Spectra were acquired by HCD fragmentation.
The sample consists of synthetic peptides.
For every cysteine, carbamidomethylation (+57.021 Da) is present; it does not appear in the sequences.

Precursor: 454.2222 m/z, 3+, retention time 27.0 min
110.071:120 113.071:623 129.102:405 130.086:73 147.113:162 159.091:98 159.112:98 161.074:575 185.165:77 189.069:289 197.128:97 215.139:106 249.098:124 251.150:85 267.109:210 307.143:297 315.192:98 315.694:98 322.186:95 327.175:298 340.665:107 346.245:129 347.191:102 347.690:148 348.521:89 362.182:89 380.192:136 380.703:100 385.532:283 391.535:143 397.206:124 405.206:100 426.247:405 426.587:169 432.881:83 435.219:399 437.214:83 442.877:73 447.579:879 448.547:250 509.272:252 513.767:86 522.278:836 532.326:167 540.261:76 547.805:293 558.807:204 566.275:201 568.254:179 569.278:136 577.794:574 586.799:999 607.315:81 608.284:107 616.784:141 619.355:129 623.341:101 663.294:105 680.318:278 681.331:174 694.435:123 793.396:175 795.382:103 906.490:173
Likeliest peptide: GMEHLLNMKCK (99%)
Modified residues: only the fixed ones | Error: -1.0 ppm | Share of listed intensity explained: 54% | Bonds covered: 9 of 10 | Observed mass: 1359.645 Da
Explained peaks: y1+ = 147.113; y2+ = 307.143; y4+ = 566.275; y5+ = 680.318; y5++ = 340.665; y6++ = 397.206; y7+ = 906.490; y8++ = 522.278; y8+++ = 348.521; y9++ = 586.799; y9+++ = 391.535; y10+++ = 435.219; b2+ = 189.069; b5+ = 568.254; b7+ = 795.382; y1-H2O+ = 129.102; y1-NH3+ = 130.086; y5-NH3+ = 663.294; y8-NH3++ = 513.767; y9-H2O++ = 577.794; a2+ = 161.074; a5+ = 540.261; precursor-NH3+++ = 448.547; internal EH-H2O = 249.098; internal HL = 251.150; internal EH = 267.109; internal EHL-H2O = 362.182; internal EHL = 380.192; imm. H = 110.071